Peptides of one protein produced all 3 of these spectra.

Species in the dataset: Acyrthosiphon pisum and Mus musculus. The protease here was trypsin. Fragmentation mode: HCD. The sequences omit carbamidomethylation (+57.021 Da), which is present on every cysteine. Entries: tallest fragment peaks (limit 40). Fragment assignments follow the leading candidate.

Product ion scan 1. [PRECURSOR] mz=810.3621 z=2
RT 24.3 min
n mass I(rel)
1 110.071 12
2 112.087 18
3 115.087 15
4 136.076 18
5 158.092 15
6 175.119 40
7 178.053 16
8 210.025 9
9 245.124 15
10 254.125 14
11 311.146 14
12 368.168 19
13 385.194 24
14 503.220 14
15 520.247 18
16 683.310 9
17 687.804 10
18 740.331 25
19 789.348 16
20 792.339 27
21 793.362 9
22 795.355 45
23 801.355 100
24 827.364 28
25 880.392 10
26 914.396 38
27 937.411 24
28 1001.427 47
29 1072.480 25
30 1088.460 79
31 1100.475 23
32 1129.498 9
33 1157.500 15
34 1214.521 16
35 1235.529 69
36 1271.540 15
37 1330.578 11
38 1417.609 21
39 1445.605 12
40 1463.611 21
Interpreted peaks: immonium R-NH3 (112.087) | immonium Y (136.076) | y(1)-NH3 (158.092) | y(1) (175.119) | y(2)-NH3 (245.124) | b(5)-NH3 (368.168) | b(5) (385.194) | y(6)-NH3 (503.220) | y(6) (520.247) | y(7) (683.310) | y(14)-NH3^2 (687.804) | y(8) (740.331) | b(9) (793.362) | precursor-H2O^2 (801.355) | y(9) (827.364) | b(10) (880.392) | y(10) (914.396) | b(11) (937.411) | y(11) (1001.427) | a(12) (1072.480) | y(12) (1088.460) | b(12) (1100.475) | a(13) (1129.498) | b(13) (1157.500) | b(14) (1214.521) | y(13) (1235.529) | b(15) (1271.540) | a(17) (1417.609) | b(17) (1445.605)
Peptide call: GGGGRFSSSSGYGGGSSR
Reliability: very high, 99%

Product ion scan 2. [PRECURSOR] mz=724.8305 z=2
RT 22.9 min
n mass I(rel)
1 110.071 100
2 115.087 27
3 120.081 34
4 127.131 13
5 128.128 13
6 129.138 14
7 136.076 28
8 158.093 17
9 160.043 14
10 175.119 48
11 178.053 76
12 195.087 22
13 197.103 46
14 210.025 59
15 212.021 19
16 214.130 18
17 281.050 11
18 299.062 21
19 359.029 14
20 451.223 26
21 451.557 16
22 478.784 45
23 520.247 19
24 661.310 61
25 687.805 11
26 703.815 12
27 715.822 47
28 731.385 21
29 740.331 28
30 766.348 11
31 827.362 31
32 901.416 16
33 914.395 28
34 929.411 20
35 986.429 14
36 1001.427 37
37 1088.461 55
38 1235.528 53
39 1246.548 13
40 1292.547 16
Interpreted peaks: immonium F (120.081) | immonium Y (136.076) | y(1)-NH3 (158.093) | y(1) (175.119) | b(2)-NH3 (197.103) | b(2) (214.130) | y(6) (520.247) | y(14)-NH3^2 (687.805) | precursor-H2O^2 (715.822) | y(8) (740.331) | b(8) (766.348) | y(9) (827.362) | a(9) (901.416) | y(10) (914.395) | b(9) (929.411) | b(10) (986.429) | y(11) (1001.427) | y(12) (1088.461) | y(13) (1235.528)
Peptide call: GRFSSSSGYGGGSSR
Reliability: very high, 99%

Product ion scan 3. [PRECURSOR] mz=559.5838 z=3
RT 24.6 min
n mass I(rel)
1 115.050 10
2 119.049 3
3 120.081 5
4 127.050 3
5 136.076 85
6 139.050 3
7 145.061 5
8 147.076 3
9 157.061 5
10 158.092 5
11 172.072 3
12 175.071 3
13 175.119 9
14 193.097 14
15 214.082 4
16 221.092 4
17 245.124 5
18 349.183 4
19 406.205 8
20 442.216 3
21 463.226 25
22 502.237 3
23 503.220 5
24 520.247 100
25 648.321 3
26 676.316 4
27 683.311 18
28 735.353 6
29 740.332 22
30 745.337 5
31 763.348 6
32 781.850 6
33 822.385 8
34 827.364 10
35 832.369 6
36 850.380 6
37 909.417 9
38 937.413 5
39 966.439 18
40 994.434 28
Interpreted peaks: b(2) (115.050) | immonium F (120.081) | int SG-H2O (127.050) | immonium Y (136.076) | int SG (145.061) | int SS-CO (147.076) | int SS-H2O (157.061) | y(1)-NH3 (158.092) | b(3) (172.072) | int SS (175.071) | y(1) (175.119) | int GY-CO (193.097) | int GY (221.092) | y(2)-NH3 (245.124) | y(3) (349.183) | y(4) (406.205) | b(6) (442.216) | y(5) (463.226) | y(6)-H2O (502.237) | y(6)-NH3 (503.220) | y(6) (520.247) | a(8) (648.321) | b(8) (676.316) | y(7) (683.311) | a(9) (735.353) | y(8) (740.332) | b(9)-H2O (745.337) | b(9) (763.348) | y(17)^2 (781.850) | a(10) (822.385) | y(9) (827.364) | b(10)-H2O (832.369) | b(10) (850.380) | a(11) (909.417) | b(11) (937.413) | a(12) (966.439) | b(12) (994.434)
Peptide call: GGGGGRFSSSSGYGGGSSR
Reliability: very high, 99%

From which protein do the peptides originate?
Keratin, type I cytoskeletal 9 (KRT9, P35527, Homo sapiens).

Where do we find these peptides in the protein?
GGGGGRFSSSSGYGGGSSR (41-59), GGGGRFSSSSGYGGGSSR (42-59), GRFSSSSGYGGGSSR (45-59).

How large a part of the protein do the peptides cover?
Together they cover 19 out of 623 residues (3%).